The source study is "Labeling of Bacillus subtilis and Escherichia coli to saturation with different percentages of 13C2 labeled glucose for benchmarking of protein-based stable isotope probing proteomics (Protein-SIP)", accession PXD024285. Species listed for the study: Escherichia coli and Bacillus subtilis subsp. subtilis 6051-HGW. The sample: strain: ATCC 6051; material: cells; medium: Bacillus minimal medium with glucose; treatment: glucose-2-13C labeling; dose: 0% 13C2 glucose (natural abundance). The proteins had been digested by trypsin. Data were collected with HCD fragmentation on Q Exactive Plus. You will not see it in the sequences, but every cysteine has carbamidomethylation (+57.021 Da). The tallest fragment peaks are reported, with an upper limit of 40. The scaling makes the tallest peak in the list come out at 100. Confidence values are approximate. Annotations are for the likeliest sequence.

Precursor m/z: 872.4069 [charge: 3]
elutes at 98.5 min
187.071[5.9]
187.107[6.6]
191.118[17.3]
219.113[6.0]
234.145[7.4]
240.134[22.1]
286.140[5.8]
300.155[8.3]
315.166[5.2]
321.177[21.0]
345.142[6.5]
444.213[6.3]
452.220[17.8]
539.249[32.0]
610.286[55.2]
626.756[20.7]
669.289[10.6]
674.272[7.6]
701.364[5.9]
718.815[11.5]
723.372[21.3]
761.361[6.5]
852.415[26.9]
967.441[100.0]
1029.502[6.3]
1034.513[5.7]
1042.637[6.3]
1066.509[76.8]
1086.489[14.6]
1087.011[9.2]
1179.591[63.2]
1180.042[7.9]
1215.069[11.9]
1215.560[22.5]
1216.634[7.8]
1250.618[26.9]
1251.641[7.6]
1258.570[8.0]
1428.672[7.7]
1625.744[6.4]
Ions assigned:
y2 +SK	234.145
y3 +S	321.177
y4 +M	452.220
y5 +S	539.249
y6 +A	610.286
y7 +L	723.372
y8 +E	852.415
y9 +D	967.441
y10 +V	1066.509
y11 +L	1179.591
y12 +A	1250.618
y23²⁺	1215.069
y24²⁺ +S	1258.570
b2 +VS	187.107
b4 +AG	315.166
b5 +E	444.213
b12²⁺	626.756
b14²⁺ +LA	718.815
b3-H2O	240.134
GE internal	187.071
SAGE internal	345.142
y23²⁺ iso1	1215.560
Putative peptide: VSAGEDDTSKDM(ox)LALVDELASMSSK (prob. 99%)
Mods: oxidation on M12
Chemical formula: C106H179N27O45S2
Mass error: -0.0 ppm
Organism: Bacillus subtilis
Neutral mass: 2614.199 Da
Residues whose order the peaks leave open: A3-G4, D6-M12, S24-K25